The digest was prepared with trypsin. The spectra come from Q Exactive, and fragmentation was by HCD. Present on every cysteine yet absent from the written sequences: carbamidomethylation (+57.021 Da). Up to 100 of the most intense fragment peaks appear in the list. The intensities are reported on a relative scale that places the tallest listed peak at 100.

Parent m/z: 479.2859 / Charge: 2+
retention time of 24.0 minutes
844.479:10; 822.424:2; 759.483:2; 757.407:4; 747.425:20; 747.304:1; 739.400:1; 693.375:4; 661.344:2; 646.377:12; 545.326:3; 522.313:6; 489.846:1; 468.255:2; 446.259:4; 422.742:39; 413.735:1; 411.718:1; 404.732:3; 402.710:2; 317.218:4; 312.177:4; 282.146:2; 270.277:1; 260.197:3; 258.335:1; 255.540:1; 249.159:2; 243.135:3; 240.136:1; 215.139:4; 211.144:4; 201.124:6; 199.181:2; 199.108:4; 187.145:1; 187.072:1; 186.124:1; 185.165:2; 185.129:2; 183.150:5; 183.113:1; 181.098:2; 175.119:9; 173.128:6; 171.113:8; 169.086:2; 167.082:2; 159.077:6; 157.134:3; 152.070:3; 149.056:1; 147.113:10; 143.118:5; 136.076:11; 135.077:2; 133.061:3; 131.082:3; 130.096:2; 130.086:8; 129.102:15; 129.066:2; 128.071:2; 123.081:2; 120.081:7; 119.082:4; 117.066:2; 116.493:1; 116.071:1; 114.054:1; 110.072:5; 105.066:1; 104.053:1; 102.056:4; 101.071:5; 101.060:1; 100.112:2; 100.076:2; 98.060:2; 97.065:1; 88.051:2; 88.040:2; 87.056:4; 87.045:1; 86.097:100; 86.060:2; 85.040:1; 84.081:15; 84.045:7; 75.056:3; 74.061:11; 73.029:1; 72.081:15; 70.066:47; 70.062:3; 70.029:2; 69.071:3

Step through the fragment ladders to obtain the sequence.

Charge 2+ and m/z 479.2859 put the neutral mass of the precursor at 956.557 Da.

The y ladder begins at 19.018 (water plus a proton) and is read from the C-terminus:
y1 147.113: +128.095 = K
y2 260.197: +113.084 = L/I
y3 317.218: +57.021 = G
y4 446.259: +129.041 = E
y5 545.326: +99.067 = V
y6 646.377: +101.051 = T
y7 747.425: +101.048 = T
y8 844.479: +97.054 = P
Subtract the last y ion from the whole peptide (MH+): 113.09 = L/I

With a calculated mass of 956.554 Da, IPTTVEGLK is the matched peptide. The masses do not tell L from I, so that choice is not read from the ladders.

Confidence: near certain, 99%
Fragment ions: [(70.07, "immonium P"), (72.08, "immonium V"), (74.06, "immonium T"), (84.05, "immonium E-H2O"), (84.08, "immonium K-NH3"), (86.10, "immonium L/I"), (102.06, "immonium E"), (129.10, "y1-H2O"), (130.09, "y1-NH3"), (143.12, "internal GL-CO"), (147.11, "y1"), (159.08, "internal EG-CO"), (171.11, "internal GL"), (173.13, "internal TV-CO"), (181.10, "internal PT-H2O"), (183.11, "internal TV-H2O"), (183.15, "a2"), (187.07, "internal EG"), (199.11, "internal PT"), (201.12, "internal TV"), (211.14, "b2"), (260.20, "y2"), (317.22, "y3"), (413.74, "y8-H2O^2"), (422.74, "y8^2"), (446.26, "y4"), (545.33, "y5"), (646.38, "y6"), (747.43, "y7"), (844.48, "y8")]